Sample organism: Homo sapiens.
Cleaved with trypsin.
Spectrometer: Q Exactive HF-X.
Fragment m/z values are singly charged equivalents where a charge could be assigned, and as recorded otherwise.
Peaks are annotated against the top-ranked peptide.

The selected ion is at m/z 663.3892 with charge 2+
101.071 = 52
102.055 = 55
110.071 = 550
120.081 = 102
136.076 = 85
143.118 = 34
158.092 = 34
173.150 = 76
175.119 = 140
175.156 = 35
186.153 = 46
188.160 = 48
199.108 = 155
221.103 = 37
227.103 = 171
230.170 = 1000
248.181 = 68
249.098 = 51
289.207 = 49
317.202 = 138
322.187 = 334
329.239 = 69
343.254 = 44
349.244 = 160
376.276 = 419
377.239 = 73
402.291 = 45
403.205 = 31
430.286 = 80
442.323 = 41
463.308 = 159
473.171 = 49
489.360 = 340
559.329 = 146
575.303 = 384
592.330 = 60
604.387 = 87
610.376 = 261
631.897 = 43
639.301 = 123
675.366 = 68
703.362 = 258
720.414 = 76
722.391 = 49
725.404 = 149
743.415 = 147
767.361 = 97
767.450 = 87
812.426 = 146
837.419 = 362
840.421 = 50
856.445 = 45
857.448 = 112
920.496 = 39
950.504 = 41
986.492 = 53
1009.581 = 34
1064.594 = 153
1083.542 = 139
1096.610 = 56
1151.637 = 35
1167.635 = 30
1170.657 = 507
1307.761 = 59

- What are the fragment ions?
  y1 +K(+229.16) at 376.276, y2 +I at 489.360, y3 +D at 604.387, y4 +Y at 767.450, y6 +LE at 1009.581, b1 +(+229.16)-S at 317.202, b2 +L at 430.286, b3 +E at 559.329, b4 +Y at 722.391, b5 +D at 837.419, b6 +I at 950.504, a1 at 289.207, a2 at 402.291, imm E at 102.055, imm Y at 136.076, cleaved tag at 230.170

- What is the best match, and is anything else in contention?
  (+229.16)-SLEYDIK(+229.16)
Probability correct: 0.99

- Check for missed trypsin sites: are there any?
  None present.

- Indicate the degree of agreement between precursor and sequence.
  Theoretical m/z 663.3895; mass error -0.4 ppm.